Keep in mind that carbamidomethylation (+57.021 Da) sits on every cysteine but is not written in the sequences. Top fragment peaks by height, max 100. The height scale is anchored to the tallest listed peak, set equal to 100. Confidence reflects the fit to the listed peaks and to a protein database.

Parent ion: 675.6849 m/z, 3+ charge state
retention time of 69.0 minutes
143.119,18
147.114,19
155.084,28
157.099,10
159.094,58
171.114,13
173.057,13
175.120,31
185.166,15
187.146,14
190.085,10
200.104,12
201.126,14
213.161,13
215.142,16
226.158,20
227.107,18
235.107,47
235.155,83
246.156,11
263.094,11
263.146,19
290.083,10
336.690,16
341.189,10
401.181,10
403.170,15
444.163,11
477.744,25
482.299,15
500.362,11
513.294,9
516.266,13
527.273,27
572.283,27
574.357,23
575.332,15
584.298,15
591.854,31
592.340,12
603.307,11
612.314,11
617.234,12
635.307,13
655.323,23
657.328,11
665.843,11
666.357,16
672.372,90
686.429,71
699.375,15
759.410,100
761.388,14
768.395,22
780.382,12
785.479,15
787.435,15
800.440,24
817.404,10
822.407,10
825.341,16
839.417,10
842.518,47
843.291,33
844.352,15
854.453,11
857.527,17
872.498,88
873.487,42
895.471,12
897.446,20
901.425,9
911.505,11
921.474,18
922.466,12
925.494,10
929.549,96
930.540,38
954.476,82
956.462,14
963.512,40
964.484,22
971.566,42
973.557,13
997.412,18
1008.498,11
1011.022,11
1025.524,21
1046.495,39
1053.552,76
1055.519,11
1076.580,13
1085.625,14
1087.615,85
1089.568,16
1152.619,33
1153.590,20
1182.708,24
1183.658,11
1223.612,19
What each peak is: 175.120 (y1 +R); 500.362 (y4 +LIV); 686.429 (y6 +GE); 785.479 (y7 +V); 842.518 (y8 +G); 929.549 (y9 +S); 1085.625 (y11 +GV); 1182.708 (y12 +P); 591.854 (y12 2+); 200.104 (b2 +QA); 617.234 (b6); 997.412 (b10); 825.341 (b8-H2O)
Plausible peptides:
#1 QAAECGPEPGVSGVGELIVR (0.90)
Modifications: only the fixed ones; Elemental formula: C85H141N25O30S; Calculated mass: 2023.9997 Da; Precursor mass error: +16.4 ppm; Share of listed intensity explained: 16%; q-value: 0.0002; From protein: Retinol dehydrogenase 14 (RDH14, Q9HBH5); Location: 93-112; Organism: Homo sapiens; Observed mass: 2024.033 Da; Order not shown by the fragments: Q1-A2, A3-G6, P7-E8, G15-E16, L17-V19

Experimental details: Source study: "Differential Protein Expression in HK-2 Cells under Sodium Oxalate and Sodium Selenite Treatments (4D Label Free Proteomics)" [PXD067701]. Sampled organism(s): Homo sapiens. Conditions of this sample: strain: HK-2; material: cells. Proteins were cut into peptides with trypsin. Peptides were fragmented with HCD and the spectra were recorded on Q Exactive.